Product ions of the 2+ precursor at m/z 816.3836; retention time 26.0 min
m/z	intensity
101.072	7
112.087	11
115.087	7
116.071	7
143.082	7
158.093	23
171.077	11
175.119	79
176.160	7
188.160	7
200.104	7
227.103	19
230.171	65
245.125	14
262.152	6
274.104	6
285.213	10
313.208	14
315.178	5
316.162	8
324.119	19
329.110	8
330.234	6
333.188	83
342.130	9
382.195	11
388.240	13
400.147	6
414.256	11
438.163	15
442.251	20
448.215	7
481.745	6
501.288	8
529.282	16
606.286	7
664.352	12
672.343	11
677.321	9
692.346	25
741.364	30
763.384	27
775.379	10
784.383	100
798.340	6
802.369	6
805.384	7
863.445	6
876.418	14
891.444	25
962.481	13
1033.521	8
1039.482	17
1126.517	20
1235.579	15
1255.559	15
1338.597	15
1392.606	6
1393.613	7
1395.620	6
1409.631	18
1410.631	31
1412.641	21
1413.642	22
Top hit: [TMT6plex]-M[Oxidation]ESYAQAASDASR (confident, 99%)
Modified residues: a TMT 6/10/11-plex tag on the N-terminus and oxidation on M1
Explained intensity: 61%
Bond coverage: 11 of 12
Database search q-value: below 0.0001
Organism: Mus musculus
Observed mass: 1630.753 Da
Order not fixed by the main ion series: A8-S9
Ion assignments: 175.12 is y(1), 262.15 is y(2), 333.19 is y(3), 448.22 is y(4), 606.29 is y(6), 677.32 is y(7), 805.38 is y(8), 876.42 is y(9), 1039.48 is y(10), 1126.52 is y(11), 1255.56 is y(12), 158.09 is y(1)-NH3, 245.13 is y(2)-NH3, 315.18 is y(3)-H2O, 316.16 is y(3)-NH3, 442.25 is b(2)-CH4SO, 529.28 is b(3)-CH4SO, 692.35 is b(4)-CH4SO, 763.38 is b(5)-CH4SO, 891.44 is b(6)-CH4SO, 962.48 is b(7)-CH4SO, 1033.52 is b(8)-CH4SO, 1235.58 is b(10)-CH4SO, 784.38 is parent-CH4SO++, 274.10 is int(ASD), 101.07 is Imm-Q, 112.09 is Imm-R-NH3, 230.17 is cleaved tag

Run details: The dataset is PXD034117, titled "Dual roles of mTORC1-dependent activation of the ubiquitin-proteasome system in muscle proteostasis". Material from Mus musculus was analysed. The sample: material: skeletal muscle. Proteolytic enzyme: trypsin. The mass spectrometer used for acquisition was Q Exactive HF.